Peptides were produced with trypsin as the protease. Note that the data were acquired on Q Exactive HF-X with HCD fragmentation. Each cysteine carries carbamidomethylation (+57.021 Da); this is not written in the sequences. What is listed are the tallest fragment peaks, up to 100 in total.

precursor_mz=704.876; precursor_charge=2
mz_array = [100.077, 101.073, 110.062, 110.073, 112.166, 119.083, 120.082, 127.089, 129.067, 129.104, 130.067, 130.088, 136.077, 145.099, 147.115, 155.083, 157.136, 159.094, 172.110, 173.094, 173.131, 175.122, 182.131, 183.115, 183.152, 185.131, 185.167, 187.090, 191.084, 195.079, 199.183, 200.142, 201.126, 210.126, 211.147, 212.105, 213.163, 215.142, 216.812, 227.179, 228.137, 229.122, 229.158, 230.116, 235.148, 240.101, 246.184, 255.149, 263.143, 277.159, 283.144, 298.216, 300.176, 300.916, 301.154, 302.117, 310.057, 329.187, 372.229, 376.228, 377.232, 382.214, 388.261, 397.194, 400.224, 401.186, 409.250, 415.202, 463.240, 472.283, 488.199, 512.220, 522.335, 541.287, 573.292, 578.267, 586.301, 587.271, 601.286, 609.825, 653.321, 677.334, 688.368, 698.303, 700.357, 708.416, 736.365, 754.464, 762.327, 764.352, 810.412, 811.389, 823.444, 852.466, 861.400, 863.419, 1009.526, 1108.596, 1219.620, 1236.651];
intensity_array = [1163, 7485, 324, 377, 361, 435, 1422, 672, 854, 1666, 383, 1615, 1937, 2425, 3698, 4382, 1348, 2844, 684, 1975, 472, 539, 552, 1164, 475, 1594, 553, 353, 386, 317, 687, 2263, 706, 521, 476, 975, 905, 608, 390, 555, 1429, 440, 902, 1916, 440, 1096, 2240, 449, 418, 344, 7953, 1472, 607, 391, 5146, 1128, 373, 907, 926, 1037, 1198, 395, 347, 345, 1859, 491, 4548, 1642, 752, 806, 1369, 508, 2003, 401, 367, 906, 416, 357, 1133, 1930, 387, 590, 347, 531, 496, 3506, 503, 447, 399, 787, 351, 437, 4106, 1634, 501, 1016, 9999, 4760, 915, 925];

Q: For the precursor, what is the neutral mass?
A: Neutral mass = 2 × (m/z − 1.00728) = 1407.737 Da.

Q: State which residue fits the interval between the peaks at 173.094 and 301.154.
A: Delta = 128.060; match: glutamine (Q) (residue mass 128.059).

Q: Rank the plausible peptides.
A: ATQVWDWLYVK
Est. probability: 99%
Runners-up: nothing close

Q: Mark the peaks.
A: 101.073: imm. Q, 129.104: y1-H2O, 130.088: y1-NH3, 136.077: imm. Y, 145.099: a2, 147.115: y1, 155.083: b2-H2O, 159.094: imm. W, 173.094: b2, 200.142: QV-CO internal, 212.105: TQ-H2O internal, 228.137: QV internal, 229.158: y2-NH3, 230.116: TQ internal, 235.148: YV-CO internal, 246.184: y2, 263.143: YV internal, 277.159: LY internal, 283.144: b3-H2O, 300.176: WL internal, 301.154: b3, 302.117: WD internal, 329.187: TQV internal, 372.229: a4, 376.228: LYV internal, 382.214: b4-H2O, 400.224: b4, 401.186: VWD internal, 409.250: y3, 415.202: DWL internal, 463.240: WLY internal, 488.199: WDW internal, 522.335: y4, 578.267: DWLY internal, 586.301: b5, 587.271: VWDW internal, 601.286: WDWL internal, 609.825: y9-H2O(2+), 708.416: y5, 823.444: y6, 1009.526: y7, 1108.596: y8, 1219.620: y9-NH3, 1236.651: y9

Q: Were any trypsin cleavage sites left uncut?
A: Missed cleavages: none.